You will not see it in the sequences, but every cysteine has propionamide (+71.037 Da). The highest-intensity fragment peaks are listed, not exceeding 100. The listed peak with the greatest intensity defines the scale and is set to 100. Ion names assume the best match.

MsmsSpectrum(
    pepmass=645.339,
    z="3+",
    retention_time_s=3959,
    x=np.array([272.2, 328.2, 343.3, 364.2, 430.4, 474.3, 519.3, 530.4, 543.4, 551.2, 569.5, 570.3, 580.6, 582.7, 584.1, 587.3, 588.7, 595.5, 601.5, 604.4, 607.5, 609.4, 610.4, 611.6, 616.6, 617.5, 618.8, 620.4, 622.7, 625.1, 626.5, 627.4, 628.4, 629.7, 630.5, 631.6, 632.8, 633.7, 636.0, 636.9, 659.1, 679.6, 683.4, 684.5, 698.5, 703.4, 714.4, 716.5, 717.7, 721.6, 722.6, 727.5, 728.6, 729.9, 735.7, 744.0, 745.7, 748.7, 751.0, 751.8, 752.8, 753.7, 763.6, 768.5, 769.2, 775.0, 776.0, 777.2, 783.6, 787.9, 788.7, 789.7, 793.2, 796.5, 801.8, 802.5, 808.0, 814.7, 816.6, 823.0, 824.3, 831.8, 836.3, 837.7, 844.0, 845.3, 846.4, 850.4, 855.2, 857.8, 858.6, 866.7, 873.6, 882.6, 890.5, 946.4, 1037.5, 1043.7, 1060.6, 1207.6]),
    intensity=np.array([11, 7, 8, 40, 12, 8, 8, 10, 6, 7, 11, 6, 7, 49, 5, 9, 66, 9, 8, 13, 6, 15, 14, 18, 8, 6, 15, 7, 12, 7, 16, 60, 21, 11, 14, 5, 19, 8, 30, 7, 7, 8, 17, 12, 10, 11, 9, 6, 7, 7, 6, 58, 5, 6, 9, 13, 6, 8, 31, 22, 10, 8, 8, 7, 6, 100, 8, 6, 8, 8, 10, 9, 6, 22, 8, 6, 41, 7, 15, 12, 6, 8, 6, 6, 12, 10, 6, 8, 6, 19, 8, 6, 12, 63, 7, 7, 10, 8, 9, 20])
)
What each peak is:
- y(2), 272.2
- y(3), 343.3
- y(7)^2, 364.2
- y(4), 430.4
- y(5), 543.4
- b(6), 569.5
- b(6) M+1, 570.3
- b(12)-18^2, 595.5
- b(12)^2, 604.4
- y(12)^2, 618.8
- y(6), 630.5
- y(6) M+1, 631.6
- y(13)^2, 683.4
- b(7), 698.5
- y(7), 727.5
- y(7) M+1, 728.6
- b(15)-18^2, 744.0
- y(15)^2, 783.6
- b(16)^2, 796.5
- b(17)^2, 831.8
- y(17)^2, 882.6
- b(11), 1060.6
- b(12), 1207.6
Proposed peptides:
  AVPTSLETFGGFPSLSAPR [99%]
Mods: none
Formula: C88H136N22O27
Matched intensity: 27%
Cleavages seen: 11 of 18

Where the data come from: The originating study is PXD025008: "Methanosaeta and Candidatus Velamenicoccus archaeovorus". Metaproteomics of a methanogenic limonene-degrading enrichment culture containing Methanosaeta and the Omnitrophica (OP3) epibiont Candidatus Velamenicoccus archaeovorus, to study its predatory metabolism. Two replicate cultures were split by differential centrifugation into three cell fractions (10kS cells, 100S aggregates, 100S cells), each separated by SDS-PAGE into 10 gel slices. Sample details: run type: fraction series; organism: Methanosaeta and Candidatus Velamenicoccus archaeovorus (enrichment culture); material: cells; medium: methanogenic medium with limonene as carbon source; extract: 10 000 S pellet (10kS cells); fraction: gel slice 10. The proteins had been digested by trypsin. MS/MS on LTQ Orbitrap Velos, fragmentation by CID. Fragment tolerance: 0.5 m/z.